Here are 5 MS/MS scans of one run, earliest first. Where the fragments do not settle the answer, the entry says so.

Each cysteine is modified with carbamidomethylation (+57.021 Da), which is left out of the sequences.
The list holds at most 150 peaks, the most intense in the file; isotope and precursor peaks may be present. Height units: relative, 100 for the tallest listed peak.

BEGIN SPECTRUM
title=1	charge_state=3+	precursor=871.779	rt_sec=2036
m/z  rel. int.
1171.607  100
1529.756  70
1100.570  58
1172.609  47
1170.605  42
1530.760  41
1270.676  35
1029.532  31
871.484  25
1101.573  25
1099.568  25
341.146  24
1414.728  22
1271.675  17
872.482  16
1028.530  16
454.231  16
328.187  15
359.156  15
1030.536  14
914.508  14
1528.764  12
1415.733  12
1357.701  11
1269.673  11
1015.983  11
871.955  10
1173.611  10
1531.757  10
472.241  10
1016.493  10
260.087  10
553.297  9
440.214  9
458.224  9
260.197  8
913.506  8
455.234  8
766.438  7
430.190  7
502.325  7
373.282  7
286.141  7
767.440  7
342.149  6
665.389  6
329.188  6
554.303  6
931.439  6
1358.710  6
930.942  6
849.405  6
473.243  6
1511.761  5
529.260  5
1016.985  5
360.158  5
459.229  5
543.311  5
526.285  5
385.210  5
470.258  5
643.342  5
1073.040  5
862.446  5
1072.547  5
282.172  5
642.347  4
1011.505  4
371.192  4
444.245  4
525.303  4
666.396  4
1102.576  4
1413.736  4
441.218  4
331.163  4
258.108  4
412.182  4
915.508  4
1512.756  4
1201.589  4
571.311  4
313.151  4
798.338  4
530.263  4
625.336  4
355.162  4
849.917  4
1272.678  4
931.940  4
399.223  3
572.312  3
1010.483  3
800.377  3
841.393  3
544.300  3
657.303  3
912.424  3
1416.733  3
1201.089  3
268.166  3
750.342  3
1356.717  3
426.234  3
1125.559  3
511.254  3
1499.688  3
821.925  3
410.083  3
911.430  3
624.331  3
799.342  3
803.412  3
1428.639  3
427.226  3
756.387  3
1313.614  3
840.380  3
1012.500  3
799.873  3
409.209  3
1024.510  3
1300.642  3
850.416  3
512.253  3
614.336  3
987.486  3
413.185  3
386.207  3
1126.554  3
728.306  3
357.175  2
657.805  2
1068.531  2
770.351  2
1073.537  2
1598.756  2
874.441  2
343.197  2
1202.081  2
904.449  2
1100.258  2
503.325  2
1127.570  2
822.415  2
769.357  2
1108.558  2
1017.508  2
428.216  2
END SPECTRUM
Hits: {"LVDAALGLYVVADGMGGHAAGEVASNR": 0.90}
Modified residues: none
Annotation: 328.187 b3; 329.188 b3 isotope; 399.223 b4; 470.258 b5; 657.303 y14++; 657.805 y14++ isotope; 750.342 y16++; 799.873 y17++; 800.377 y17++ isotope; 803.412 y8; 849.405 y18++; 874.441 y9; 930.942 y19++; 931.439 y19++ isotope; 931.940 y19++ 2nd isotope; 987.486 y20++; 1011.505 y10; 1012.500 y10 isotope; 1015.983 y21++; 1016.493 y21++ isotope; 1016.985 y21++ 2nd isotope; 1068.531 y11; 1072.547 y22++; 1073.040 y22++ isotope; 1073.537 y22++ 2nd isotope; 1125.559 y12; 1126.554 y12 isotope; 1201.089 y25++; 1201.589 y25++ isotope; 1202.081 y25++ 2nd isotope; 1313.614 y14; 1428.639 y15; 1499.688 y16; 1598.756 y17

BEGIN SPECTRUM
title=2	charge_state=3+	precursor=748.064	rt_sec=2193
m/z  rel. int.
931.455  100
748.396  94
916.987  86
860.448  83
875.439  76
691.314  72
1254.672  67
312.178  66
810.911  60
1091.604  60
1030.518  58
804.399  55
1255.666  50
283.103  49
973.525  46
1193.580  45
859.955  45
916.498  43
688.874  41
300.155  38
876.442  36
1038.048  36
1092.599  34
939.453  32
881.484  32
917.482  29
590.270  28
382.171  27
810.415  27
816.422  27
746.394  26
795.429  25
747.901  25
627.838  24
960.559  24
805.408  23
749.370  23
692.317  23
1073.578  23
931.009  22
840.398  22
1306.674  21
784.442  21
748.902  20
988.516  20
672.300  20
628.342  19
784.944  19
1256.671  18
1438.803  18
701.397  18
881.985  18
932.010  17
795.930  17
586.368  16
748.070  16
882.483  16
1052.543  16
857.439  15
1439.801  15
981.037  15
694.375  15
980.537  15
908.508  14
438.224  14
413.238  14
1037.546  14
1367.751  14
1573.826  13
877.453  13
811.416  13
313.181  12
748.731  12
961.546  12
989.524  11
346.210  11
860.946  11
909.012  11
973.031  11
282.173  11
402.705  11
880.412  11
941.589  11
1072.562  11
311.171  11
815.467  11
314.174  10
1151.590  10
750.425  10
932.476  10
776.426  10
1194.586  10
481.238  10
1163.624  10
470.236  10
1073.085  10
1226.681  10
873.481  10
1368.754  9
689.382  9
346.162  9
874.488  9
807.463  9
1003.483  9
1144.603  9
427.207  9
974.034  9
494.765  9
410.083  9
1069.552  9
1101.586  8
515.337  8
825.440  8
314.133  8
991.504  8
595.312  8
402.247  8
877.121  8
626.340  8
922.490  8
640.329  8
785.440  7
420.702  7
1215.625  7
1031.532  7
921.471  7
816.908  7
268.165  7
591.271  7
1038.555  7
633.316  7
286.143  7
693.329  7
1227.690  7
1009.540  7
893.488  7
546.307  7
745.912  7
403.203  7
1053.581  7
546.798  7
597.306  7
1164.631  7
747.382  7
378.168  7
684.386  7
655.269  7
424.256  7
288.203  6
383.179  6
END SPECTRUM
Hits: {"D[Dehydrated]GQVVIRPIMYIALTYDHR": 0.90}
Modified residues: dehydration on D1
Annotation: 283.103 b3; 312.178 y2; 313.181 y2 isotope; 346.162 y5++; 382.171 b4; 402.705 y6++; 403.203 y6++ isotope; 427.207 y3; 438.224 y7++; 481.238 b5; 494.765 y8++; 546.307 b10++; 590.270 y4; 591.271 y4 isotope; 627.838 b11++; 628.342 b11++ isotope; 633.316 y10-NH3++; 684.386 b12++; 691.314 y5; 692.317 y5 isotope; 748.070 precursor+++; 750.425 b7; 776.426 b14++; 804.399 y6; 805.408 y6 isotope; 816.422 y13-NH3++; 857.439 y7-H2O; 875.439 y7; 876.442 y7 isotope; 877.453 y7 2nd isotope; 881.484 y14++; 881.985 y14++ isotope; 882.483 y14++ 2nd isotope; 908.508 b16++; 909.012 b16++ isotope; 922.490 y15-NH3++; 931.009 y15++; 960.559 b9; 980.537 y16++; 981.037 y16++ isotope; 988.516 y8; 989.524 y8 isotope; 1073.085 y18++; 1073.578 b10-H2O; 1091.604 b10; 1092.599 b10 isotope; 1151.590 y9; 1254.672 b11; 1255.666 b11 isotope; 1256.671 b11 2nd isotope; 1367.751 b12; 1368.754 b12 isotope; 1438.803 b13; 1439.801 b13 isotope

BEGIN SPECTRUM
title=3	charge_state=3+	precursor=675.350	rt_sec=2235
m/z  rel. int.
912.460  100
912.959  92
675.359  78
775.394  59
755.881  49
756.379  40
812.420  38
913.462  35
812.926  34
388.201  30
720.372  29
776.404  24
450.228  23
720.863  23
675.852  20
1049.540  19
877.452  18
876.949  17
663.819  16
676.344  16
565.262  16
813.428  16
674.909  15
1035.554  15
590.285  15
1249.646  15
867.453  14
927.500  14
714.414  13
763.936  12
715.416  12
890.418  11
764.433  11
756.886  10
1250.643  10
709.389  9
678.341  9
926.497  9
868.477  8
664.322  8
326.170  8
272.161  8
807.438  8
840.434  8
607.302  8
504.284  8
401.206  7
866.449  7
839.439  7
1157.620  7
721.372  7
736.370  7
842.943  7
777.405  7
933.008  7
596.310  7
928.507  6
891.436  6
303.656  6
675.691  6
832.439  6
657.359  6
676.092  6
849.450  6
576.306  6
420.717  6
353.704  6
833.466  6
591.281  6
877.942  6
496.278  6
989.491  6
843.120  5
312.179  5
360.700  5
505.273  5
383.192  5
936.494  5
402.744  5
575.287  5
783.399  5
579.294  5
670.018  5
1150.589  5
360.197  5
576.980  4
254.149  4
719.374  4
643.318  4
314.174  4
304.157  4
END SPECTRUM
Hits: unidentified

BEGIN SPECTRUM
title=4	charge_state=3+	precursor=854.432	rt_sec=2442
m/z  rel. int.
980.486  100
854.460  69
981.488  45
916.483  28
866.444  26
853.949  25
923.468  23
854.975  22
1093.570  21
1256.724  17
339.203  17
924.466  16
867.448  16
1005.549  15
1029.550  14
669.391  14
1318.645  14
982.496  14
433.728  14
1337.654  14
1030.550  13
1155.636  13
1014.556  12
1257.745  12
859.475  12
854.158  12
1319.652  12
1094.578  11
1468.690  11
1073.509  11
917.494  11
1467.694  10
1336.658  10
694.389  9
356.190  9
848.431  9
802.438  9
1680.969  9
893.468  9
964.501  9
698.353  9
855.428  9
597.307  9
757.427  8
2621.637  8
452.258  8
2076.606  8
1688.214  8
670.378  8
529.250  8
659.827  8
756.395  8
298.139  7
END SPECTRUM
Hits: {"LGANSLLSCIYSGMIGGPAM[Oxidation]VSFAK picked at isotope +1": 0.90}
Modified residues: oxidation on M20
Annotation: 356.190 b4; 433.728 y8++; 669.391 b7; 698.353 y6; 866.444 y8; 867.448 y8 isotope; 916.483 y10-CH4SO; 917.494 y10-CH4SO isotope; 923.468 y9; 924.466 y9 isotope; 980.486 y10; 981.488 y10 isotope; 982.496 y10 2nd isotope; 1029.550 b10; 1030.550 b10 isotope; 1093.570 y11; 1094.578 y11 isotope; 1318.645 b13-H2O; 1319.652 b13-H2O isotope; 1336.658 b13; 1337.654 b13 isotope; 1467.694 b14; 1468.690 b14 isotope

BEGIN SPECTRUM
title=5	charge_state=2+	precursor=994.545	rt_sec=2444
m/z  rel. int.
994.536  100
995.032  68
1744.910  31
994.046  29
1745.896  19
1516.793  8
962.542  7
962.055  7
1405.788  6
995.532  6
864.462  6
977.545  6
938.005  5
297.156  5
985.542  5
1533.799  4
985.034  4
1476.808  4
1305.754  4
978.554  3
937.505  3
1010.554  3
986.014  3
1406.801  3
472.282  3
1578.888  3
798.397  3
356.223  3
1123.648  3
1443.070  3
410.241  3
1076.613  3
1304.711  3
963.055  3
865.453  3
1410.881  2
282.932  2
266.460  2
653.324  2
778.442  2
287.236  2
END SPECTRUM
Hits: {"LPAGATATDLVLTVTQM[Oxidation]LR picked at isotope +1": 0.99}
Modified residues: oxidation on M17
Annotation: 297.156 int(PAGA); 410.241 b5; 798.397 b9; 864.462 y7; 937.505 y18++; 938.005 y18++ isotope; 962.055 precursor-CH4SO++; 977.545 y8; 978.554 y8 isotope; 985.034 precursor-H2O++; 985.542 precursor-H2O++ isotope; 994.046 precursor++; 1010.554 b11; 1076.613 y9; 1123.648 b12; 1304.711 y11; 1305.754 b14-H2O; 1405.788 y12; 1406.801 y12 isotope; 1476.808 y13

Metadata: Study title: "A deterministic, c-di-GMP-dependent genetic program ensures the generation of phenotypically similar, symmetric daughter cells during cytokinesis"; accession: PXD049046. Sample origin: Myxococcus xanthus. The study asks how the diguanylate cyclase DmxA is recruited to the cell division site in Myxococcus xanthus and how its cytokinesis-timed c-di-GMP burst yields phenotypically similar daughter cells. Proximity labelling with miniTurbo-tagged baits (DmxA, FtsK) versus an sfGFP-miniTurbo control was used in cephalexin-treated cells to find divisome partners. The sample: material: cells; treatment: biotin 100 µM and cephalexin 35 µg/ml; time: 4 h; medium: 1% CTT liquid medium; extract: streptavidin enrichment of biotinylated proteins, on-bead tryptic digest. Digested with trypsin. The spectra come from Orbitrap Exploris 480, and fragmentation was by HCD.